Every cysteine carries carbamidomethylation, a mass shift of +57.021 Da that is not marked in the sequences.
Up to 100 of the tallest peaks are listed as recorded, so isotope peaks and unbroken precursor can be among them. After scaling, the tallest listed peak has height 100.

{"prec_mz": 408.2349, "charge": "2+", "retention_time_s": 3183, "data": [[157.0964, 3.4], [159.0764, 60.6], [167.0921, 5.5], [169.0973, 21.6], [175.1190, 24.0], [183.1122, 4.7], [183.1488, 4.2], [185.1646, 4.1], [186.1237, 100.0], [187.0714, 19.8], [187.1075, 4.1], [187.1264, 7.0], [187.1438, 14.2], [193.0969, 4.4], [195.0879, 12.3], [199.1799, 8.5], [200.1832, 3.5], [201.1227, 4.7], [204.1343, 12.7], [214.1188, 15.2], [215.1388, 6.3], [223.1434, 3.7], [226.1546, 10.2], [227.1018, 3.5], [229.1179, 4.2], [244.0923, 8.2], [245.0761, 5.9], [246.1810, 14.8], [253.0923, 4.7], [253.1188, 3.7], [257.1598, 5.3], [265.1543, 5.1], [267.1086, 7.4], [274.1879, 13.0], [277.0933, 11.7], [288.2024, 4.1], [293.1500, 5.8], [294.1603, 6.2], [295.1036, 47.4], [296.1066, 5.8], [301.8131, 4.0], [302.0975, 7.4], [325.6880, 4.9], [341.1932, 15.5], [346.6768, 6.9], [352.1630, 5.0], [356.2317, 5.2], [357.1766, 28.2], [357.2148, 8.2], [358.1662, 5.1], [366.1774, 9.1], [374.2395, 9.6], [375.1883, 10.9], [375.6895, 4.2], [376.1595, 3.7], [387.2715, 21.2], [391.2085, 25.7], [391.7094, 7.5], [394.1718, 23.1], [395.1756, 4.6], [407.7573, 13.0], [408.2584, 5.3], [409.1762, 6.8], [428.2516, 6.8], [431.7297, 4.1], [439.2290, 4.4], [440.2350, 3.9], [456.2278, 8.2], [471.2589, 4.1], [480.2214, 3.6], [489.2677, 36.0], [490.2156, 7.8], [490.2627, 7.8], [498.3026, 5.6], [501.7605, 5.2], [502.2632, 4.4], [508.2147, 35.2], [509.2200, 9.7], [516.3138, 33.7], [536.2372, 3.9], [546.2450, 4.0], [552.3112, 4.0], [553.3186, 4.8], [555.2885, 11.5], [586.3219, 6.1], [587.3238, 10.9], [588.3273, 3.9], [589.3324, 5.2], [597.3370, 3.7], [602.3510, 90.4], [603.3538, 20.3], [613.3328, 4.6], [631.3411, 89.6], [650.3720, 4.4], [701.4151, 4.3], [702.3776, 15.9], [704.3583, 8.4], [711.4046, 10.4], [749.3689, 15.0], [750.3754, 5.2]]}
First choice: NVLDQVK
Chance of being right: 0.95
Not ruled out: nothing close
PTMs: none
Formula: C35H62N10O12
Calculated mass: 814.4549 Da
Bond coverage: 5 of 6
Source protein: ATP-dependent Clp protease (clpC, O67325)
Position in protein: 680-686
Species: Aquifex aeolicus
Precursor neutral mass: 814.455 Da
Residues the ladder does not order: V6-K7
Ions assigned:
mz,ion
186.1237,a2
187.1264,a2 isotope
214.1188,b2
246.1810,y2
356.2317,y3-H2O
357.1766,int LDQ
357.2148,y3-NH3
374.2395,y3
471.2589,y4-H2O
489.2677,y4
602.3510,y5
603.3538,y5 isotope
701.4151,y6

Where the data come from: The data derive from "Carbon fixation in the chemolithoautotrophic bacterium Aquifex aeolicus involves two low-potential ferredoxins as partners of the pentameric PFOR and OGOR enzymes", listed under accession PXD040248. The sample under study is from Aquifex aeolicus. Sample conditions: strain: VF5; material: cells; medium: SME mineral medium with thiosulfate under H2/CO2; time: late exponential phase; extract: total protein extract (5% SDS), S-Trap digestion. Proteolytic enzyme: trypsin. The fragmentation method was HCD, and the measurements were made on Q Exactive.